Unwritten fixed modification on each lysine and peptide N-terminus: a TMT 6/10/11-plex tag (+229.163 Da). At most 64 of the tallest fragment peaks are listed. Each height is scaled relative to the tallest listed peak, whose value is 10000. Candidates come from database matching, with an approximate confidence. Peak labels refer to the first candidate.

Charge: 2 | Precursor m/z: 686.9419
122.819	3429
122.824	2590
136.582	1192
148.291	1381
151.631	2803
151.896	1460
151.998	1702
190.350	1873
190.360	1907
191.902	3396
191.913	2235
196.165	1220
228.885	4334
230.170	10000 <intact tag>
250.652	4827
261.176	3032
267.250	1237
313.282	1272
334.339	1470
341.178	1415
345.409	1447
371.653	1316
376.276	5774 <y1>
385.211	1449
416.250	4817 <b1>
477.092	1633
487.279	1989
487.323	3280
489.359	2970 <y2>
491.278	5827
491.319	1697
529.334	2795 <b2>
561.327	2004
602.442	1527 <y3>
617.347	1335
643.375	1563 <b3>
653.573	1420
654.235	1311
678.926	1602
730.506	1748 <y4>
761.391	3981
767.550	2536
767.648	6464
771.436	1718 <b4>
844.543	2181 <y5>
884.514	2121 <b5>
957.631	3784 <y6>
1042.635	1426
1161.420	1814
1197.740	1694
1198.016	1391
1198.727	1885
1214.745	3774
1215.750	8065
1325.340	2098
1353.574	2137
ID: WINQIIK
Posterior probability: 0.99
Matched intensity: 28%
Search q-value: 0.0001
Order not shown by the fragments: none

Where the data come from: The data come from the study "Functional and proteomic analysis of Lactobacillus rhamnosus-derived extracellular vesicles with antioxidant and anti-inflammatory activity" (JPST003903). This sample is of Lacticaseibacillus rhamnosus origin. Digestion: trypsin. Ions fragmented via HCD.